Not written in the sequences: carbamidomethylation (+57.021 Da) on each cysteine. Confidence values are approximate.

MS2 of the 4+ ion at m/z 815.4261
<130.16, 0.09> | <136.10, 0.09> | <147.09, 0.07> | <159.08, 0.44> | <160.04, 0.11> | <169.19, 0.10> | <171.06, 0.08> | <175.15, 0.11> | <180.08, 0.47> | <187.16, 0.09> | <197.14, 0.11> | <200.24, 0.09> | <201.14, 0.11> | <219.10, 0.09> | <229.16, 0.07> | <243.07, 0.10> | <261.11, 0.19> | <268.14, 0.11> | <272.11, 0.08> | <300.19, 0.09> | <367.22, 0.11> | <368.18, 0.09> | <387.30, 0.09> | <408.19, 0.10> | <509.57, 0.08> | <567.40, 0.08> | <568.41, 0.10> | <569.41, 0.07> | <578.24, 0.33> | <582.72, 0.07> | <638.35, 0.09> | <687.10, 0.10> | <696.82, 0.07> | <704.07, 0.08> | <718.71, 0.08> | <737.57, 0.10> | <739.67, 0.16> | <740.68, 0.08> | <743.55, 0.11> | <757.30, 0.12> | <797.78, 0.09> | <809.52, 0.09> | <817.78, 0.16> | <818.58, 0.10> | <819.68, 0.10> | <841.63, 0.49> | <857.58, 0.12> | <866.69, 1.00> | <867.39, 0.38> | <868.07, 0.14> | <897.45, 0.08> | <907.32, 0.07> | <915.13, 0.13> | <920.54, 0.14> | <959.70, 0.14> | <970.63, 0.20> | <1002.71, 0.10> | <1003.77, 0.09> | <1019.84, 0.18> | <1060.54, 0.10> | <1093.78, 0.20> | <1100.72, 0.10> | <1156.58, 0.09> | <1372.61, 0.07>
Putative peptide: VAPGIVTVAEESTSWPGVTRPTNLGGLGFSMK (prob. 0.90)
Modified residues: none | Elemental formula: C145H232N38O45S | Calculated monoisotopic mass: 3257.6754 Da | Error: -0.0 ppm | Bond coverage: 8 of 31 | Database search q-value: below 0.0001 | Source protein: 1,4-alpha-glucan branching enzyme GlgB (glgB, A0R1Y4) | Position in protein: 460-491 | Residues whose order the peaks leave open: V1-A2, G4-T7, A9-S14, P16-R20, P21-M31
Assignments: 130.16 y1-NH3; 147.09 y1; 159.08 W immonium; 171.06 b2; 261.11 y2-NH3; 268.14 b3; 578.24 y17 3+; 638.35 b7; 696.82 y20-H2O 3+; 737.57 b8; 817.78 y16 2+ or y23 3+; 841.63 b17 2+ or y24 3+; 857.58 y17-H2O 2+; 866.69 y17 2+; 959.70 y18 2+; 1019.84 b20 2+

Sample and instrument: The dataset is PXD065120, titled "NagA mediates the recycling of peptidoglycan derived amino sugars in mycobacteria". Material from Mycolicibacterium smegmatis was analysed. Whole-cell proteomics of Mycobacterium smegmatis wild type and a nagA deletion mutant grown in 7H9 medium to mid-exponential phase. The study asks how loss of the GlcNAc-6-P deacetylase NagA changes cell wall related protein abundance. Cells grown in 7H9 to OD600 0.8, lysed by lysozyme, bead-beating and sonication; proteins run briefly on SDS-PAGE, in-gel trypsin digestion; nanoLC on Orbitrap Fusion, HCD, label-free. The sample: material: whole cells; medium: Middlebrook 7H9; time: mid-exponential phase (OD600 0.8); genotype: wild type. Digestion protease: trypsin. Mass spectrometer: Orbitrap Fusion. Fragments were measured at unit resolution, so match them within 0.5 m/z.